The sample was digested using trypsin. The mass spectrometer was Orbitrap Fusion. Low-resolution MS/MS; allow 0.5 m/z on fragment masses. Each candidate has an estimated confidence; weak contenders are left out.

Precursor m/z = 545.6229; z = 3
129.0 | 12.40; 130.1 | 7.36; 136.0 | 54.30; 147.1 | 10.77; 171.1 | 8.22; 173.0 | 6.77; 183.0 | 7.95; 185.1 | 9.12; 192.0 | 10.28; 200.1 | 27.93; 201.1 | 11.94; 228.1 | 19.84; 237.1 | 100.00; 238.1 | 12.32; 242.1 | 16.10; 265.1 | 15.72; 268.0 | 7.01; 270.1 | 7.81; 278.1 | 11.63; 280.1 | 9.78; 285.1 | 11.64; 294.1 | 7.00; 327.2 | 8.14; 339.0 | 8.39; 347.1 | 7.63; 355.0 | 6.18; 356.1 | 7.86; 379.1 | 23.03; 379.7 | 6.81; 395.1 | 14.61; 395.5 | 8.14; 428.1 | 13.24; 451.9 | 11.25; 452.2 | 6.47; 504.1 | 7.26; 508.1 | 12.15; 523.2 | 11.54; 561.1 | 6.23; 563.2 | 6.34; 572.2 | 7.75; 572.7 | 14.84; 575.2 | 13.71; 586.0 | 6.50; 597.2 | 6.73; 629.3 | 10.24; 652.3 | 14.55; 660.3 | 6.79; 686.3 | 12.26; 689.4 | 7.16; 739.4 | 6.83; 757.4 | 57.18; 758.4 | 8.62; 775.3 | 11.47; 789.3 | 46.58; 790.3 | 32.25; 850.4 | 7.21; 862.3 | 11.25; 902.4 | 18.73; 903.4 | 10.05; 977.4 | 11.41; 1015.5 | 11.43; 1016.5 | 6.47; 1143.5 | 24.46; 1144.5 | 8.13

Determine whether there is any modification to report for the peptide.
Modifications to report: none.

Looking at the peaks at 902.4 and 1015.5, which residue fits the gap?
It works out to 113.1, which fits leucine or isoleucine (L/I) (residue mass 113.1).

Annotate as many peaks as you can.
147.1: y1 +K
294.1: y2 +F
523.2: y4 +QT
652.3: y5 +E
789.3: y6 +H
902.4: y7 +I
451.9: y7 2+
1015.5: y8 +L
508.1: y8 2+
1143.5: y10 +GA
572.7: y10 2+
629.3: y11 2+ +L
686.3: y12 2+ +N
265.1: b2 +TY
379.1: b3 +N
129.0: y1-H2O
563.2: y10-H2O 2+
237.1: a2
395.1: y3 or y6 2+
136.0: Y immonium
903.4: y7 13C
1016.5: y8 13C
1144.5: y10 13C

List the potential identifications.
TYNLGALIHEQTFK (99%)

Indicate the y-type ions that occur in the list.
y1, y2, y4, y5, y6, y7, y8, y10, y11 and y12.

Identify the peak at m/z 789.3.
m/z 789.3 represents y6, namely the last 6 residues (HEQTFK), charge 1+.

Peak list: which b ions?
b2 and b3.